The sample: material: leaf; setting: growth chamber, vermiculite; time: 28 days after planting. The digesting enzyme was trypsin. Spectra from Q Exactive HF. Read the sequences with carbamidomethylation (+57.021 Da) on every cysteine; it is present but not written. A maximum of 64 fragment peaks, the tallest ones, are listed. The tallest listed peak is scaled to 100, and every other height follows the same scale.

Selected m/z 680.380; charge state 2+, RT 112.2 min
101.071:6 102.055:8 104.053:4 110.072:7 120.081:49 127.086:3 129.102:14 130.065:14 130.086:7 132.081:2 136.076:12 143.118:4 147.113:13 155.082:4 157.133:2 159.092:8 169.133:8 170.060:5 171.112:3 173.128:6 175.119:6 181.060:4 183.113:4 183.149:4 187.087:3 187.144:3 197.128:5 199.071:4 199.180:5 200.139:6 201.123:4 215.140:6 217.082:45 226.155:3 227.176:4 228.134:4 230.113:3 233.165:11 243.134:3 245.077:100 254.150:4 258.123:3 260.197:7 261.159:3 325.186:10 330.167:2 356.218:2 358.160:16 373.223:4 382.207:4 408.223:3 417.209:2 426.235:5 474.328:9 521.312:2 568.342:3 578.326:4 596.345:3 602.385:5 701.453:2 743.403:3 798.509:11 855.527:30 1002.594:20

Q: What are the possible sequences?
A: DEIFGPVQTILK
ID confidence: confident

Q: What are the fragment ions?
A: imm. Q = 101.071, imm. E = 102.055, imm. F = 120.081, internal GP-CO = 127.086, y1-H2O+ = 129.102, y1-NH3+ = 130.086, y1+ = 147.113, internal GP = 155.082, internal PV-CO = 169.133, internal TI-CO = 187.144, internal PV = 197.128, internal IL-CO = 199.180, internal VQ-CO = 200.139, internal TI = 215.140, a2+ = 217.082, internal IL = 227.176, internal VQ = 228.134, internal QT = 230.113, internal IF-CO = 233.165, internal EI = 243.134, b2+ = 245.077, internal GPV = 254.150, y2+ = 260.197, internal IF = 261.159, internal PVQ = 325.186, a3+ = 330.167, b3+ = 358.160, internal GPVQ = 382.207, internal PVQT = 426.235, y4+ = 474.328, y5+ = 602.385, y6+ = 701.453, y7+ = 798.509, y8+ = 855.527, y9+ = 1002.594

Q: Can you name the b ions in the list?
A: b2 and b3.